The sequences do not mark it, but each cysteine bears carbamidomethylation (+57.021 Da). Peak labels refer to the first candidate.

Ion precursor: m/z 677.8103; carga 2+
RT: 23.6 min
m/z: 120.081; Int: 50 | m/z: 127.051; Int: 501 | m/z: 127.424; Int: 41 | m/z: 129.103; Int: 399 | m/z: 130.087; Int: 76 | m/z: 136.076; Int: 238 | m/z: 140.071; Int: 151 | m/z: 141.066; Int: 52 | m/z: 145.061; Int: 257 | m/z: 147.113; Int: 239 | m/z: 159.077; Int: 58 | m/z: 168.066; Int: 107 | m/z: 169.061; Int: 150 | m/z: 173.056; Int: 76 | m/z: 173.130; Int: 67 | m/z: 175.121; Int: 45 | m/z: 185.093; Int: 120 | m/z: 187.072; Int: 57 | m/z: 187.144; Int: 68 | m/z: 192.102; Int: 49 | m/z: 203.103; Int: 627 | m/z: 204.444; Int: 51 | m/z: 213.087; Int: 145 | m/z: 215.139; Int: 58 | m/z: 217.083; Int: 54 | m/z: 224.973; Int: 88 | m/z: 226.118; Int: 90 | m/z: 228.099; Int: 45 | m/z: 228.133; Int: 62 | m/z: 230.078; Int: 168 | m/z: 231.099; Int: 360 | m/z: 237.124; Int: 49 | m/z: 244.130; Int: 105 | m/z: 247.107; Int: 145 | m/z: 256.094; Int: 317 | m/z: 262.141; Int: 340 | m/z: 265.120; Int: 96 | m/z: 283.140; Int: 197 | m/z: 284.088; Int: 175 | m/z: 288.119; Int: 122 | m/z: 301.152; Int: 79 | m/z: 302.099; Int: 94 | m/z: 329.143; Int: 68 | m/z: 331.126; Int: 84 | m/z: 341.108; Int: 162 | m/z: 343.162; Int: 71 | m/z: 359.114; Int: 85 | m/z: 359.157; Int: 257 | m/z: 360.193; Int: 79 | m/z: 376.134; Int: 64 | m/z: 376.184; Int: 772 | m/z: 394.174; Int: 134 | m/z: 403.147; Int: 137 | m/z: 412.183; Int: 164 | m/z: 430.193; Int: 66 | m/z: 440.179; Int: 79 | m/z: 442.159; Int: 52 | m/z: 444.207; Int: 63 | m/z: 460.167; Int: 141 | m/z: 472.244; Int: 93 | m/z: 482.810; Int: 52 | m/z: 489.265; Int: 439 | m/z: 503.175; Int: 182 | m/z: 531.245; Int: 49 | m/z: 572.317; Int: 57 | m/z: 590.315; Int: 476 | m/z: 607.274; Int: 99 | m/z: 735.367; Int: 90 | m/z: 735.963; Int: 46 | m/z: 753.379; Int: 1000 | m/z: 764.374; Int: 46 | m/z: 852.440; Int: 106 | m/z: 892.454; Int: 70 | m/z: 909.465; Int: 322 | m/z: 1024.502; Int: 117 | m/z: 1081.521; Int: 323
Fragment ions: 147.113: y1 +K, 262.141: y2 +D, 376.184: y3 +N, 489.265: y4 +L, 590.315: y5 +T, 753.379: y6 +Y, 852.440: y7 +V, 909.465: y8 +G, 1024.502: y9 +D, 1081.521: y10 +G, 145.061: b1 +(+43.01)-T, 331.126: b3 +EG, 503.175: b5 +DG, 129.103: y1-18, 130.087: y1-17, 244.130: y2-18, 359.157: y3-17, 472.244: y4-17, 735.367: y6-18, 256.094: b2-18, 159.077: internal EG-28, 169.061: internal EG-18, 173.056: internal GD, 187.072: internal EG, 187.144: internal TL-28, 215.139: internal TL, 228.133: internal LN, 230.078: internal ND, 237.124: internal YT-28, 247.107: internal YT-18, 265.120: internal YT, 284.088: internal EGD-18, 302.099: internal EGD, 343.162: internal LND, 444.207: internal TLND, 136.076: Imm-Y
Sequences that fit: {"(+43.01)-TEGDGVYTLNDK": 0.90}
Precursor error: +0.9 ppm
Matched intensity: 62%
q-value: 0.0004
Stretches of unproven order: none

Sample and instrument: organism=Homo sapiens. Recorded for this sample: material: serum; clinical group: HLA-conferred type 1 diabetes risk; time: time of delivery. Digestion protease: trypsin. Instrument: Q Exactive HF, HCD.